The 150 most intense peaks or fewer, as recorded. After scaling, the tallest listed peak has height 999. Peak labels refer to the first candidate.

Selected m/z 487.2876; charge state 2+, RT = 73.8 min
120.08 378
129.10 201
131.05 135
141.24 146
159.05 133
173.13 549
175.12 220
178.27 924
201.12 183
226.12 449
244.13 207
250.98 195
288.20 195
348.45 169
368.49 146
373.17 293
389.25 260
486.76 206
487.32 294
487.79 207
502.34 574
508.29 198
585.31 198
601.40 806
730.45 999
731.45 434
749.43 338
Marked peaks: 730.45 y6 | 601.40 y5 | 502.34 y4 | 226.12 b2-H2O | 731.45 y6 isotope | 373.17 b3 | 389.25 y3 | 175.12 y1 | 244.13 b2 | 288.20 y2 | 131.05 b1
Top hit: (carb)-SIEVLTLR 90%
Monoisotopic mass: 972.5604 Da
Matched intensity: 51%
Bond coverage: 7 of 7
Protein's organism: Mus musculus
Precursor neutral mass: 972.561 Da
Residues the ladder does not order: none

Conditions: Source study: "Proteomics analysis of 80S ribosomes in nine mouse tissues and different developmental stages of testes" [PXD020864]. The specimen is from Mus musculus. Experimental condition: material: kidney; time: adult; extract: 80S ribosome (monosome) proteins. The digest was prepared with trypsin. Fragmentation was carried out by HCD, with Orbitrap Fusion Lumos as the instrument.